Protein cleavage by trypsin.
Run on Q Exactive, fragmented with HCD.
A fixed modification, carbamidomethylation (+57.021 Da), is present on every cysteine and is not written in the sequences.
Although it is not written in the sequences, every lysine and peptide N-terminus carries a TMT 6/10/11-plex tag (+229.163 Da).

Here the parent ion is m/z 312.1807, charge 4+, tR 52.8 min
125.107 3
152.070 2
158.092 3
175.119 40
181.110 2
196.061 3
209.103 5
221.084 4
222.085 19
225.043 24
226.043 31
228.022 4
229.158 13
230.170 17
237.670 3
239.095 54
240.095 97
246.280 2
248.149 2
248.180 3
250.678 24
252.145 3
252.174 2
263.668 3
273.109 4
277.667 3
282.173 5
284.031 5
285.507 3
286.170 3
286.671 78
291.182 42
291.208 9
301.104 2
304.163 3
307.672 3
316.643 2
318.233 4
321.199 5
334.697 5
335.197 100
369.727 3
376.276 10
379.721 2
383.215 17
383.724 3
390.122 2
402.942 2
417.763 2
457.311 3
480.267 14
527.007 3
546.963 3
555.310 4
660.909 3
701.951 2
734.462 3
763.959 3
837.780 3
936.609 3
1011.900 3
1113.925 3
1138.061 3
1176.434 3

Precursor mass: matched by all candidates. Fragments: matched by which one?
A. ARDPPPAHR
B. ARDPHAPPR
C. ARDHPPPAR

Best fit: A
Ion types: b and y; matched: 8 for A, 5 for B and 4 for C.

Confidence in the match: 0.98
Peak identities: 158.092 -> y1-NH3; 175.119 -> y1; 229.158 -> b2++; 230.170 -> intact tag; 277.667 -> b3-H2O++; 286.671 -> b3++; 335.197 -> b4++; 383.215 -> y3; 383.724 -> b5++; 457.311 -> b2; 480.267 -> y4; 555.310 -> b3-NH3